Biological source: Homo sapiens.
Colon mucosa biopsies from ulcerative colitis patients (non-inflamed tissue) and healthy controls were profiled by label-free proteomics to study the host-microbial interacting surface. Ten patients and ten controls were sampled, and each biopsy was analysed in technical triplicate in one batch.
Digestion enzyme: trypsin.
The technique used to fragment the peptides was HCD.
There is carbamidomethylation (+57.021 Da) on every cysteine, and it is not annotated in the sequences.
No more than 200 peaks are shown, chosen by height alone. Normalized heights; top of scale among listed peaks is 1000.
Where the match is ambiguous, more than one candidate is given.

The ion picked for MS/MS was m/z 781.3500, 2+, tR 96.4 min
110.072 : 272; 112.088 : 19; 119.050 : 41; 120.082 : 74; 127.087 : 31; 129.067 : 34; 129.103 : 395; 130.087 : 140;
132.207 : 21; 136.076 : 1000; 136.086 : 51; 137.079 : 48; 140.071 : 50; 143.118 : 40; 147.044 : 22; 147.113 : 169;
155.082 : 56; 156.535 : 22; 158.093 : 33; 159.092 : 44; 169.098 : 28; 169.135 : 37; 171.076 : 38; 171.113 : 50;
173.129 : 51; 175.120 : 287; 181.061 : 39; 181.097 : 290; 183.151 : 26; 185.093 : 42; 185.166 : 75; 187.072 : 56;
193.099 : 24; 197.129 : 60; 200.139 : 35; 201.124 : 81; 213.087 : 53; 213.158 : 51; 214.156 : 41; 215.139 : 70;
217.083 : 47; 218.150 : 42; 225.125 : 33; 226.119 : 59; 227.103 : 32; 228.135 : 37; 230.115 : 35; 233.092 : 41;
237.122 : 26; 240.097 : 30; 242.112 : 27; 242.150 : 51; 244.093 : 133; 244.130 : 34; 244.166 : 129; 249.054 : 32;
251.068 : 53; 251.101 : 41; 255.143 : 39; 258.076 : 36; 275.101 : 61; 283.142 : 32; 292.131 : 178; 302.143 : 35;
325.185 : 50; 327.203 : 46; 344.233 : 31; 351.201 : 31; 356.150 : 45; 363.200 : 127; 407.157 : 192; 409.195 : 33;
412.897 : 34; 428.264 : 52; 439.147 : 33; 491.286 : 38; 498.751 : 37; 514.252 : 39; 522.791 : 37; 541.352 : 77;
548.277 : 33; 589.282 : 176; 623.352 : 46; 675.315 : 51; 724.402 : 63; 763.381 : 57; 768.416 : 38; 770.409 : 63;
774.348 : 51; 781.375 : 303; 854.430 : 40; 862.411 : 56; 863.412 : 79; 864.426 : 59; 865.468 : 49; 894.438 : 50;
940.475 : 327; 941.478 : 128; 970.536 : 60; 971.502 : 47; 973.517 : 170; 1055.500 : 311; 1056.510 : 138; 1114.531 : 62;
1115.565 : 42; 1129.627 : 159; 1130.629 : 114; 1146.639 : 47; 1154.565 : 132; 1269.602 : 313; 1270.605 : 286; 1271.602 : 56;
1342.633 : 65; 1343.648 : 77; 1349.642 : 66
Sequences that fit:
1. YQDVDSETFISTR isolated at M+1 [90%]
Modifications: none
Chemical formula: C67H101N17O26
Calculated monoisotopic mass: 1559.7104 Da
Source protein: Threonine synthase-like 1 (THNSL1, Q8IYQ7)
Location: 223-235
Neutral mass: 1560.685 Da (M+1 peak)
Residues whose order the peaks leave open: Y1-Q2, S6-E7, F9-I10, S11-T12
Labelled peaks: Imm-Y = 136.076, y8+ = 940.475, y11+ = 1269.602, y9+ = 1055.500, y1+ = 175.120, y11+ iso1 = 1270.605, b3+ = 407.157, b2+ = 292.131, y9+ iso1 = 1056.510, y10+ = 1154.565, y8+ iso1 = 941.478, y3+ = 363.200, Imm-F = 120.082, y6+ = 724.402, b2-NH3+ = 275.101, y11+ iso2 = 1271.602, Imm-Y iso1 = 137.079, y5+ = 623.352, y1-NH3+ = 158.093, Imm-R-NH3 = 112.088